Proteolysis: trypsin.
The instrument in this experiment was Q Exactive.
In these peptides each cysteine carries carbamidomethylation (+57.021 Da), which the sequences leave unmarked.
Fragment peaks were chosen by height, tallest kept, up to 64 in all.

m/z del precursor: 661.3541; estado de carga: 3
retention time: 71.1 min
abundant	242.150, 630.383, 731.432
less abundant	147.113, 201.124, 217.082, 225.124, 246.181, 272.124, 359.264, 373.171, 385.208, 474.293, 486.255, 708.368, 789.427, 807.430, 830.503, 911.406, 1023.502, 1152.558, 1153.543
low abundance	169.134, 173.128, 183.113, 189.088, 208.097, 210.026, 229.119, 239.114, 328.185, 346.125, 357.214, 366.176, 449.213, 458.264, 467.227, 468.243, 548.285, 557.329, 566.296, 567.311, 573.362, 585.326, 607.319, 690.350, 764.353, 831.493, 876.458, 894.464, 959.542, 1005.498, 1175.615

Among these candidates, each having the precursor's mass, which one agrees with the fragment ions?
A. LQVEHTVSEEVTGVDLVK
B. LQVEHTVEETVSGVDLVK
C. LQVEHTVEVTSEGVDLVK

Option A. Matches (b and y ions) = 17 for A, 11 for B and 11 for C.

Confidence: 0.99
Labelled peaks:
mz,ion
731.432,y7
630.383,y6
242.150,b2
1152.558,b10
830.503,y8
359.264,y3
373.171,int. TGVD
272.124,int. GVD
147.113,y1
201.124,int. TV
225.124,b2-17
708.368,b6
807.430,b7
217.082,int. SE
1023.502,b9
246.181,y2
474.293,y4
789.427,b7-18
385.208,int. GVDL
229.119,int. VE
346.125,int. SEE
239.114,int. HT
1005.498,b9-18
573.362,y5
607.319,b5
357.214,y7-18^2
1175.615,y11
959.542,y9
876.458,b8-18
894.464,b8
467.227,int. VEHT
366.176,int. VEH
189.088,int. SE-28
173.128,int. TV-28
183.113,int. TV-18
328.185,int. VDL